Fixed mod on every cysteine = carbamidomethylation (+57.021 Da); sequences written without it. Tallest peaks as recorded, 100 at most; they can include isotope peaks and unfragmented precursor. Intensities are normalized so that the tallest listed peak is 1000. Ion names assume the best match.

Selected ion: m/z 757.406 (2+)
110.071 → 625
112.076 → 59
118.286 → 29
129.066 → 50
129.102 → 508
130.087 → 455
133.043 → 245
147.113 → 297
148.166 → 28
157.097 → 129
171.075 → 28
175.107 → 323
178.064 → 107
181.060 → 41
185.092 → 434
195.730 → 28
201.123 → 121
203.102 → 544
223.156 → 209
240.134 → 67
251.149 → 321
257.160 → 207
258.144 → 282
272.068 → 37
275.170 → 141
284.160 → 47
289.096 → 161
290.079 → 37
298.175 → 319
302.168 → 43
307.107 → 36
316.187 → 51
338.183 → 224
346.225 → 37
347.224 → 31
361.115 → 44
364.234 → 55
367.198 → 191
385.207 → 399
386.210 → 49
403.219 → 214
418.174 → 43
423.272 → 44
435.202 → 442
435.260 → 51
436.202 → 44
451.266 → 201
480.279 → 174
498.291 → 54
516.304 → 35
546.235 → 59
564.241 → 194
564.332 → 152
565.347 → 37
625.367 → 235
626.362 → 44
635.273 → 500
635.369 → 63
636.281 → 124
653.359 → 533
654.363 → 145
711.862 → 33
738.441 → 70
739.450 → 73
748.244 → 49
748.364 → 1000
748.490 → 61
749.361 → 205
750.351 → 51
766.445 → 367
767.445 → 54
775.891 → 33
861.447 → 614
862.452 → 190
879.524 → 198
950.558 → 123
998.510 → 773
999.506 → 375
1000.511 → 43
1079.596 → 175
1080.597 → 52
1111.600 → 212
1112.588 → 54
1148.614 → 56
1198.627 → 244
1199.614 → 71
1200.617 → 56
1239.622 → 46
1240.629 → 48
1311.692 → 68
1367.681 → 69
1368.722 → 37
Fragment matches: 147.113 is y(1), 275.170 is y(2), 435.202 is y(3), 564.241 is y(4), 635.273 is y(5), 748.364 is y(6), 861.447 is y(7), 998.510 is y(8), 1111.600 is y(9), 1198.627 is y(10), 1311.692 is y(11), 203.102 is b(2), 316.187 is b(3), 403.219 is b(4), 516.304 is b(5), 653.359 is b(6), 766.445 is b(7), 879.524 is b(8), 950.558 is b(9), 1079.596 is b(10), 1239.622 is b(11), 1367.681 is b(12), 129.102 is y(1)-H2O, 130.087 is y(1)-NH3, 257.160 is y(2)-H2O, 258.144 is y(2)-NH3, 418.174 is y(3)-NH3, 546.235 is y(4)-H2O, 185.092 is b(2)-H2O, 298.175 is b(3)-H2O, 385.207 is b(4)-H2O, 498.291 is b(5)-H2O, 175.107 is a(2), 625.367 is a(6), 201.123 is int. LS, 223.156 is int. LH-CO, 251.149 is int. LH, 272.068 is int. EC-H2O, 284.160 is int. TLS-H2O, 289.096 is int. CQ, 290.079 is int. EC, 302.168 is int. TLS, 338.183 is int. SLH, 361.115 is int. AEC, 364.234 is int. LHI, 451.266 is int. LSLH, 110.071 is Imm-H, 133.043 is Imm-C(cam), 386.210 is b(4)-H2O isotope, 436.202 is y(3) isotope, 636.281 is y(5) isotope, 654.363 is b(6) isotope, 749.361 is y(6) isotope, 767.445 is b(7) isotope, 862.452 is y(7) isotope, 999.506 is y(8) isotope, 1000.511 is y(8) 2nd isotope, 1080.597 is b(10) isotope, 1240.629 is b(11) isotope
Call: TTLSLHIIAECQK, probability 0.99
Mods: only the fixed ones
Calculated mass: 1512.7970 Da
Source protein: Protein RecA (recA, P42445)
Organism: Helicobacter pylori
Residues the ladder does not order: none

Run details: The sample: organism: Helicobacter pylori. The digest was prepared with trypsin.